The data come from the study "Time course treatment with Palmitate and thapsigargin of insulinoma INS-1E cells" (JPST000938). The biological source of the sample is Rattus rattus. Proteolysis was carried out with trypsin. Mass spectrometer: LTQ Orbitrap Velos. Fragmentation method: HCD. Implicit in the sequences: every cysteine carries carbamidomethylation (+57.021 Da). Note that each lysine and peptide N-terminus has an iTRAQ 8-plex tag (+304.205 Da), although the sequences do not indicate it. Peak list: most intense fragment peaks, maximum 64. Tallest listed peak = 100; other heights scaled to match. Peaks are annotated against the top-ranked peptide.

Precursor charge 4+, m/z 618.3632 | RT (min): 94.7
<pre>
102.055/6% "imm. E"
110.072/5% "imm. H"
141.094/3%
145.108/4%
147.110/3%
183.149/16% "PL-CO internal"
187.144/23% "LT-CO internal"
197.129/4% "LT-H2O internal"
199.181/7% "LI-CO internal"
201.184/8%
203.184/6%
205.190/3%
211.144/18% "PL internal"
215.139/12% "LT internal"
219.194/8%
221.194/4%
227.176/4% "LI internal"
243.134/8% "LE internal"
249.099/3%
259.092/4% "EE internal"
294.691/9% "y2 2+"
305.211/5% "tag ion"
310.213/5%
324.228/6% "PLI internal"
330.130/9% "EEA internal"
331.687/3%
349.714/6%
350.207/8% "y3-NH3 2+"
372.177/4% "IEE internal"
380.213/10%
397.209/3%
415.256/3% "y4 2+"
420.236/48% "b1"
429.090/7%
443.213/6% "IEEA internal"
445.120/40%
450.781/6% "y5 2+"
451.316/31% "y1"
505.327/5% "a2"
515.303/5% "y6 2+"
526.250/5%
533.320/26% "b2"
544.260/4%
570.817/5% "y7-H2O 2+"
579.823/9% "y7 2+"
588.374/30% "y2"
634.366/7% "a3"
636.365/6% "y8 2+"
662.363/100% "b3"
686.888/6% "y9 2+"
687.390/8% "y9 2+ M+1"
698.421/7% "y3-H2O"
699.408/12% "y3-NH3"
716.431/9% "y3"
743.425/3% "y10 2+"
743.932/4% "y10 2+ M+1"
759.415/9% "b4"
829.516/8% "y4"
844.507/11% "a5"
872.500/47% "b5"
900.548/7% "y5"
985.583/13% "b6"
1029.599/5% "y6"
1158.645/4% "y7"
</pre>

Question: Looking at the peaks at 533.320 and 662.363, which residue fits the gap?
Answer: Difference 129.043, in line with glutamate (E) (residue mass 129.043).

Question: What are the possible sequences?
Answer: DLEPLILTIEEAIQHK [0.99]

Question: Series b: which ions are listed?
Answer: b1, b2, b3, b4, b5 and b6.

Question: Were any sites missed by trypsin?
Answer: No missed sites.

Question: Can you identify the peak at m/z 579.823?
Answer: That peak, m/z 579.823, is y7 2+: the last 7 residues (EEAIQHK), charge 2+.